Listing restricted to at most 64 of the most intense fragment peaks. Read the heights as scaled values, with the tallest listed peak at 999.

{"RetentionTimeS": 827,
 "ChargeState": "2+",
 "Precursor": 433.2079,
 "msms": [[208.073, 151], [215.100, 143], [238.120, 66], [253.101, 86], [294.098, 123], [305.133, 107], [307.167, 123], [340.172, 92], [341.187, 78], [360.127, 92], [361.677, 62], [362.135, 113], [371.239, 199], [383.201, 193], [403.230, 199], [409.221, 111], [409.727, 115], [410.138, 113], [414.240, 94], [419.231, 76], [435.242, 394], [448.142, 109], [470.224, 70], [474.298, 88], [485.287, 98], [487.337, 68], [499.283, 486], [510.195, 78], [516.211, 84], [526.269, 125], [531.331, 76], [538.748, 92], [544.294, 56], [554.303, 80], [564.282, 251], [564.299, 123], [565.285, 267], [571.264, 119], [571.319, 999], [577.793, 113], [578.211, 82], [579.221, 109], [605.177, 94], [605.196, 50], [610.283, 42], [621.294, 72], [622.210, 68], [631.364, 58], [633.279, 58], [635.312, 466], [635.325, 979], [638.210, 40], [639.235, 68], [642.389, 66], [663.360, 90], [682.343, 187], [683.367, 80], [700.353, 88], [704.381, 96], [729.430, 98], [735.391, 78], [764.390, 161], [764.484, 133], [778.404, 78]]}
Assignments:
m/z 435.24: y3+ +M(+15.99)LR
m/z 564.28: y4+ +E
m/z 635.31: y5+ +A
m/z 578.21: b5+
m/z 371.24: y3-CH4SO+
m/z 571.32: y5-CH4SO+
Suggested sequence: TEAEM(+15.99)LR
Certainty: fairly high, 90%
Could also be: none found
PTMs: oxidation on M5 | Chemical formula: C34H60N10O14S | Calculated monoisotopic mass: 864.4011 Da | Cleavages seen: 4 of 6 | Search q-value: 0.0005 | Taxon: Brucella abortus | Measured neutral mass: 864.401 Da | Residues whose order the peaks leave open: T1-E2, L6-R7

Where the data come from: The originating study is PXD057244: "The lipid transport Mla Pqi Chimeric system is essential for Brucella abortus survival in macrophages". The sample material stems from Brucella abortus. Recorded for this sample: material: cell lysate; extract: Strep-tag affinity pull-down of MpcA (MagStrep XT beads). Digestion protease: trypsin. Measurements were performed with timsTOF Pro as the instrument.